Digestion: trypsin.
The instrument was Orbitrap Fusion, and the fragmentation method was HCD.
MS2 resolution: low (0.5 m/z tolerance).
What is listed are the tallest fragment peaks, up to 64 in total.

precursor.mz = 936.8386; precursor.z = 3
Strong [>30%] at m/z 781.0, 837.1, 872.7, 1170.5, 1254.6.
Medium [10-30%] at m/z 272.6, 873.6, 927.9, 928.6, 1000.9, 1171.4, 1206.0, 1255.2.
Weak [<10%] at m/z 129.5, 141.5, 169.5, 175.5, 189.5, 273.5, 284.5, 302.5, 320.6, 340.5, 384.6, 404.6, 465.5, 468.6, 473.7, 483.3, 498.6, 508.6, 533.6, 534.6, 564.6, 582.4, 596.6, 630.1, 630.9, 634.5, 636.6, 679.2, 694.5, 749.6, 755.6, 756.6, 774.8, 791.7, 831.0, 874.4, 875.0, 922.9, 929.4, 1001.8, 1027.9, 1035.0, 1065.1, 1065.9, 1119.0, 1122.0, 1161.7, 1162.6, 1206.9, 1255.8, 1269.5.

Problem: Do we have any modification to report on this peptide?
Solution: No, none.

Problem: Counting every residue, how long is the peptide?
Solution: The peptide has 25 residues.

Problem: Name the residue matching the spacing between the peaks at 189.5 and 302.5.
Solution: For a gap of 113.0, the match is leucine or isoleucine (L/I), with residue mass 113.1.

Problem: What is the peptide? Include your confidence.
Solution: TSIPAPLEKQPNQPLRPADKEPEPR
Chance of being right: 99%

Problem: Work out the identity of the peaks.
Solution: b2 = 189.5; y2 = 272.6; b3-H2O or b6++ = 284.5; b3 = 302.5; y4 = 498.6; b10++ = 533.6; b12-H2O++ = 630.1; y6 = 755.6; y6 isotope = 756.6; b8-H2O = 791.7; y15++ = 872.7; y16-H2O++ = 927.9; y17++ = 1000.9; b19++ = 1027.9; b10 = 1065.9; y19++ = 1122.0; y20++ = 1170.5; y21++ = 1206.0; y22++ = 1254.6; b23++ = 1269.5

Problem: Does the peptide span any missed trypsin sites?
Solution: After K9 and K20; 2 in total.

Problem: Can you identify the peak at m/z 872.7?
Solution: What appears at m/z 872.7 is y15++, namely the last 15 residues (PNQPLRPADKEPEPR), charge 2+.

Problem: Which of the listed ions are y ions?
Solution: y2, y4, y6, y15, y17, y19, y20, y21 and y22.

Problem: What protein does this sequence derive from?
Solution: RNA-binding protein 6 (RBM6, P78332), residues 581 to 605.